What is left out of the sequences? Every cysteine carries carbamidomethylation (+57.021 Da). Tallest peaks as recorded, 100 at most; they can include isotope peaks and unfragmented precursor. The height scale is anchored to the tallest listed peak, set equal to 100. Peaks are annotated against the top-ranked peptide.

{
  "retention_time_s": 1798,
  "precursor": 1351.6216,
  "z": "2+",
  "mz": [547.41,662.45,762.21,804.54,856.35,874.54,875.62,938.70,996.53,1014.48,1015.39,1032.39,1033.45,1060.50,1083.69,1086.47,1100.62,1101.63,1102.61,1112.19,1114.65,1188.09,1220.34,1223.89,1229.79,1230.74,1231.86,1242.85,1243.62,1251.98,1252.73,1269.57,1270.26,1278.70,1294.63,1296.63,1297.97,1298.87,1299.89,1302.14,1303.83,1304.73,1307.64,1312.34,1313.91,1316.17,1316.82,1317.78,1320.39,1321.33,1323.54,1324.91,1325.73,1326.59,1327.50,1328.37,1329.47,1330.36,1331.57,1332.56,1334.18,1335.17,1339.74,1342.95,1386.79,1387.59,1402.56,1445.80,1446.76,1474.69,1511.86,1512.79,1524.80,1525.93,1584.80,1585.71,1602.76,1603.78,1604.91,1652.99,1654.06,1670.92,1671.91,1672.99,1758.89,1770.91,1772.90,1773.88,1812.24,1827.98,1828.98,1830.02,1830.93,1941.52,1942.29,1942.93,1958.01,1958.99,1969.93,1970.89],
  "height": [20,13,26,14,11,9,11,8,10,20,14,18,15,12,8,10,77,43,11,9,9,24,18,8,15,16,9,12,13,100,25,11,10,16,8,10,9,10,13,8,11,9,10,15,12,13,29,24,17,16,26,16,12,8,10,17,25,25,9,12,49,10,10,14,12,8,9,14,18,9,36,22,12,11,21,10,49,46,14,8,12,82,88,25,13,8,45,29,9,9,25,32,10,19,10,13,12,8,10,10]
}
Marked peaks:
| m/z | ion |
|---|---|
| 1251.98 | y25 2+ |
| 1671.91 | y16 M+1 |
| 1670.92 | y16 |
| 1100.62 | y11 |
| 1602.76 | b16 |
| 1603.78 | b16 M+1 |
| 1101.63 | y11 M+1 |
| 1830.02 | y18 M+1 |
| 1828.98 | y18 |
| 1584.80 | b16-H2O |
| 547.41 | y5 |
| 1014.48 | b11-H2O |
| 1032.39 | b11 |
| 1229.79 | y12 |
| 1033.45 | b11 M+1 |
| 804.54 | y8 |
| 1445.80 | y14 |
| 1015.39 | b11-H2O M+1 |
| 1342.95 | precursor-H2O 2+ |
| 662.45 | y6 |
| 1316.17 | y26 2+ |
| 1386.79 | b14 |
| 1958.01 | y19 |
| 875.62 | y9 |
| 856.35 | b9-H2O |
| 1969.93 | b20 |
| 1970.89 | b20 M+1 |
| 874.54 | b9 |
| 1827.98 | b18 |
| 1958.99 | y19 M+1 |
| 1083.69 | y11-NH3 |
Proposed peptide: AEGAGTEEEGTPKESEPQAAADATEVK 99%
Mods: none; Elemental formula: C110H176N30O49; Precursor mass error: +3.1 ppm; Matched intensity: 45%; Cleavages seen: 14 of 26; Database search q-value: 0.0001; Protein match: Brain acid soluble protein 1 (Basp1, Q91XV3); Position in protein: 26-52; Neutral mass: 2701.229 Da; Order not shown by the fragments: G3-E8, G10-T11, P12-K13, P17-Q18, A23-K27

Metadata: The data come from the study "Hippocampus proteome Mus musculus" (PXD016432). The sample was prepared from Mus musculus. The study tested whether faecal microbiota transplant from aged donor mice into antibiotic-treated young adult recipients alters the hippocampus, comparing recipients of aged-donor and age-matched adult-donor microbiota. Label-free quantitative proteomics was applied to recipient hippocampus tissue. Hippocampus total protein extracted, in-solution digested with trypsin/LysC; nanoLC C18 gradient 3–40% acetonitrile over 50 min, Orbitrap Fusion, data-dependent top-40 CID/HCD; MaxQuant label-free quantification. Protease: trypsin. Instrument: Orbitrap Fusion ETD, CID. Low-resolution MS/MS; allow 0.5 m/z on fragment masses.